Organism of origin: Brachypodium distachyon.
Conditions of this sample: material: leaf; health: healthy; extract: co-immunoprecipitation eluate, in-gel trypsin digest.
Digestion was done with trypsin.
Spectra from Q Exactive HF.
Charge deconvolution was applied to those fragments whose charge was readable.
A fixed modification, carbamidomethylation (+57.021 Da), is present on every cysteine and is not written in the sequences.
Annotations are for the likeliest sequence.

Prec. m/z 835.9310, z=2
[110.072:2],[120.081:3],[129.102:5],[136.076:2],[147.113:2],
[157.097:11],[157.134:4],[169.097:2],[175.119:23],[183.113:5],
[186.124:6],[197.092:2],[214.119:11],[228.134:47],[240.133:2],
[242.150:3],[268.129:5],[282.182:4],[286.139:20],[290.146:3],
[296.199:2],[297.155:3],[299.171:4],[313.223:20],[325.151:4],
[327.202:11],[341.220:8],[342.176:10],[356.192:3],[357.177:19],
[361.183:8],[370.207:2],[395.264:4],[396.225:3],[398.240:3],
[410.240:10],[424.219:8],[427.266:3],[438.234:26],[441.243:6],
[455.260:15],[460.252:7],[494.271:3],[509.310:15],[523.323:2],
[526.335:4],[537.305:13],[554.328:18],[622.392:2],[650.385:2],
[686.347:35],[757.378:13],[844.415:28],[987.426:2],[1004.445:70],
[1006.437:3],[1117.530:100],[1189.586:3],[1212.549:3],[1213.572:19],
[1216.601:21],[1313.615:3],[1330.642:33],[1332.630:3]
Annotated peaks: y1 at 175.119; y2 at 290.146; y3 at 361.183; y4 at 460.252; y6 at 686.347; y7 at 757.378; y8 at 844.415; y9 at 1004.445; y10 at 1117.530; y11 at 1216.601; y12 at 1330.642; b2 at 157.097; b3 at 228.134; b4 at 341.220; b5 at 455.260; b6 at 554.328; y9-NH3 at 987.426; y12-NH3 at 1313.615; b5-NH3 at 438.234; b6-NH3 at 537.305; b7-NH3 at 650.385; a2 at 129.102; a4 at 313.223; a5 at 427.266; a6 at 526.335; AP internal at 169.097; NV-CO internal at 186.124; NV internal at 214.119; GAI internal at 242.150; VAD internal at 286.139; AIN internal at 299.171; INV internal at 327.202; GAIN internal at 356.192; AINV internal at 398.240
Best match: VGAINVICSAPEVADR (confidence 99%)
Calculated monoisotopic mass: 1669.8458 Da | Mass error: +1.0 ppm | Share of listed intensity explained: 79% | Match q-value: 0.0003 | Protein match: aspartate transaminase (LOC100831644, I1IDH8) | Organism: Brachypodium distachyon | Residues the ladder does not order: V1-G2, P11-E12